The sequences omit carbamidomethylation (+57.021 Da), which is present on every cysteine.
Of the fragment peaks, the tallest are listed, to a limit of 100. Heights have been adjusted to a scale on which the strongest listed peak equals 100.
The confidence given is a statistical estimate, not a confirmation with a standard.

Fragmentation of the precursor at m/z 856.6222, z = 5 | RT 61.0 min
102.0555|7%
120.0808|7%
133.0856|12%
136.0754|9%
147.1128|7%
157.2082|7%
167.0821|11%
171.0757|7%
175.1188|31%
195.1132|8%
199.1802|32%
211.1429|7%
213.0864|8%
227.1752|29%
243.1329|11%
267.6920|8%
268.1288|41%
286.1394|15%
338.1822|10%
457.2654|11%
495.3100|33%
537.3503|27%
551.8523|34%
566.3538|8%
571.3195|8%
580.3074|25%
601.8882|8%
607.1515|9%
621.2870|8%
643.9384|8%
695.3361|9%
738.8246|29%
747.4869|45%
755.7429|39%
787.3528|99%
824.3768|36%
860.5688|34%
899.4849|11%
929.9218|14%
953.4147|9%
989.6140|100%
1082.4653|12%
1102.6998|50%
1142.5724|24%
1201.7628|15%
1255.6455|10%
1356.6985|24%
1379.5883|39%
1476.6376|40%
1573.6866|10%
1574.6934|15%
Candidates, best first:
  RPAVLPLLELVGESGNNTSTDGSLPSTPPPAEEEEDELYR (prob. 90%)
Chemical formula: C184H292N48O69 | Precursor mass error: -1.6 ppm | Cleavages seen: 17 of 39 | Precursor neutral mass: 4278.075 Da | Order not fixed by the main ion series: R1-L5, P6-L7, G12-L24, P25-T27, P30-E32, E37-L38
Peak labels:
m/z 102.06: imm E
m/z 136.08: imm Y
m/z 175.12: y1
m/z 195.11: PP internal
m/z 199.18: LL-CO internal
m/z 211.14: LP internal
m/z 227.18: LL internal
m/z 243.13: LE internal
m/z 268.13: VGE-H2O internal
m/z 286.14: VGE internal
m/z 338.18: y2
m/z 495.31: b9²⁺
m/z 537.35: b5
m/z 551.85: b10²⁺
m/z 566.35: PLLEL internal
m/z 580.31: y4
m/z 621.29: PPPAEE internal
m/z 695.34: y5
m/z 738.82: y12²⁺
m/z 747.49: b7
m/z 787.35: y13²⁺
m/z 824.38: y6
m/z 860.57: b8
m/z 929.92: y16²⁺
m/z 953.41: y7
m/z 989.61: b9
m/z 1082.47: y8
m/z 1102.70: b10
m/z 1201.76: b11
m/z 1379.59: y11
m/z 1476.64: y12
m/z 1573.69: y13
m/z 1574.69: y13 13C

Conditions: Recorded for this sample: material: SDS-PAGE gel band of immunoprecipitate; treatment: immunoprecipitation with monoclonal antibody; extract: antibody pull-down, in-gel digest. Proteins were digested with trypsin. Note that fragmentation was by HCD.